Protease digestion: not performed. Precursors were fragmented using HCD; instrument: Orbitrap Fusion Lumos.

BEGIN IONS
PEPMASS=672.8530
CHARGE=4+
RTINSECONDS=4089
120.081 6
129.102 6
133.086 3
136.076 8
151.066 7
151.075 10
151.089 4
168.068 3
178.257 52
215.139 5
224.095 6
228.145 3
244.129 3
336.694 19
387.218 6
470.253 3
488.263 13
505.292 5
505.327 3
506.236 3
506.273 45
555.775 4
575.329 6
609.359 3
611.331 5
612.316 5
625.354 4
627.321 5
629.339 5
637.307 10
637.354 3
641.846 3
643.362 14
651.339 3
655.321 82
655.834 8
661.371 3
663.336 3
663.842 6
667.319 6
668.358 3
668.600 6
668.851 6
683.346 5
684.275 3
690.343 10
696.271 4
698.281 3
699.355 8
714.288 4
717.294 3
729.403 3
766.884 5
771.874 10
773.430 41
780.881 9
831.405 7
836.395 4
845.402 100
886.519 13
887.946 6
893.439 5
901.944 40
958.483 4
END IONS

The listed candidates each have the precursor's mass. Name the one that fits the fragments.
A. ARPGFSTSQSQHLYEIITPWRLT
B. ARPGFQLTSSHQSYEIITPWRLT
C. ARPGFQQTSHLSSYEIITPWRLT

C: ARPGFQQTSHLSSYEIITPWRLT. The b and y ions that match come to 11 for A, 12 for B and 14 for C.

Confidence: confident
Marked peaks: y4 = 575.329; y5++ = 336.694; y6 = 773.430; y6++ = 387.218; y7 = 886.519; b2 = 228.145; b10++ = 555.775; b11++ = 612.316; b12++ = 655.834; b13++ = 699.355; b14++ = 780.881; b15++ = 845.402; b16++ = 901.944; b17++ = 958.483; y2-H2O = 215.139; y10-H2O++ = 637.354; b13-H2O++ = 690.343; b14-H2O++ = 771.874; b15-H2O++ = 836.395; prec-NH3++++ = 668.600; F immonium = 120.081; Y immonium = 136.076; prec-NH3++++ iso1 = 668.851